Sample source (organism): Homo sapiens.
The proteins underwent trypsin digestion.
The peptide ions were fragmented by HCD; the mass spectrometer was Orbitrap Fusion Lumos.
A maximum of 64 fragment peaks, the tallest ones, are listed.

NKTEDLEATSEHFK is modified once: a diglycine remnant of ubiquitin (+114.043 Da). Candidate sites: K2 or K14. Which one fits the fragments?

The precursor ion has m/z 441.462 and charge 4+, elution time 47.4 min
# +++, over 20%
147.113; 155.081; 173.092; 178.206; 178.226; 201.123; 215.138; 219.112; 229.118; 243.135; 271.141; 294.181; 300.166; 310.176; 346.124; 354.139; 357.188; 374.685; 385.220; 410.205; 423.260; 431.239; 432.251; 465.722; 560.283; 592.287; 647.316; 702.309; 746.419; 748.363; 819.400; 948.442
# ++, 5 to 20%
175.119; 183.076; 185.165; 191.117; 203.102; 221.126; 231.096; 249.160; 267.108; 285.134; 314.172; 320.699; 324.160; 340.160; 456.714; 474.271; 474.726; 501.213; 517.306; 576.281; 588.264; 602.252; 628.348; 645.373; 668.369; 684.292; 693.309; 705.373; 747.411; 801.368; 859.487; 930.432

K2 is the modified position, so the peptide reads NK[GG]TEDLEATSEHFK. y(5) at 647.316, y(6) at 748.363 and y(7) at 819.400 can be explained by K2 but not by K14.

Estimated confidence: almost certain
Peak identities: 647.316 is y(5), 748.363 is y(6), 819.400 is y(7), 201.123 is DL-CO internal, 357.188 is b(2), 215.138 is LE-CO internal, 465.722 is y(8)-H2O++, 431.239 is y(3), 243.135 is LE internal, 374.685 is y(6)++, 294.181 is y(2), 948.442 is y(8), 702.309 is b(5), 173.092 is AT internal, 147.113 is y(1), 560.283 is y(4), 410.205 is y(7)++, 346.124 is TED internal, 229.118 is DL internal, 155.081 is AT-H2O internal, 354.139 is SEH internal, 930.432 is y(8)-H2O, 203.102 is TE-CO internal, 684.292 is b(5)-H2O, 285.134 is HF internal, 340.160 is b(2)-NH3, 231.096 is TE internal, 324.160 is y(5)++, 474.726 is y(8)++, 314.172 is LEA internal, 501.213 is SEHF internal, 588.264 is K[GG]TED internal, 267.108 is EH internal